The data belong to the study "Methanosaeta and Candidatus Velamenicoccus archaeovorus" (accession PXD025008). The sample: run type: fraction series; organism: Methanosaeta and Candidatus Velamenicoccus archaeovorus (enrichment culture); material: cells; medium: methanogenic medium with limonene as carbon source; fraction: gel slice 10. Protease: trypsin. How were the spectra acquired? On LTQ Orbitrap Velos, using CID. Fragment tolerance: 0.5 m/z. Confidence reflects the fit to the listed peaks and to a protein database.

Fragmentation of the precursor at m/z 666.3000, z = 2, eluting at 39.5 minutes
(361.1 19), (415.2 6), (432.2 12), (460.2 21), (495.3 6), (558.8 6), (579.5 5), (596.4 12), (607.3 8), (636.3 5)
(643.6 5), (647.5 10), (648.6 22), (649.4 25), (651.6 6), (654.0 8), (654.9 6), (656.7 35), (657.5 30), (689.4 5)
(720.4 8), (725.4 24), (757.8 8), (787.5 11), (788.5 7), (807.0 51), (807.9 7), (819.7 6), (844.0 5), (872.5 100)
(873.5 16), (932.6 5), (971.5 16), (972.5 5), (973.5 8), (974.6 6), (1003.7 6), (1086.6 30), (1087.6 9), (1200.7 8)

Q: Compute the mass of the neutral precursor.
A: Subtract 1.00728 from the m/z and multiply the result by 2: 1330.585 Da.

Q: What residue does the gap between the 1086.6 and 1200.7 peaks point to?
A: The gap is 114.1, which matches asparagine (N), residue mass 114.0.

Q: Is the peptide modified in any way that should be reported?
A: No, none.

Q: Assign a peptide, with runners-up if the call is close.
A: MNDVFETNAYK
Posterior probability: 99%

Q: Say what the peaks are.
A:
y7	872.5
y9	1086.6
y6	725.4
b4	460.2
b3	361.1
y8	971.5
y7 13C	873.5
y5	596.4
a4	432.2
y9 13C	1087.6
y10	1200.7
b5	607.3
y4	495.3
y8 13C	972.5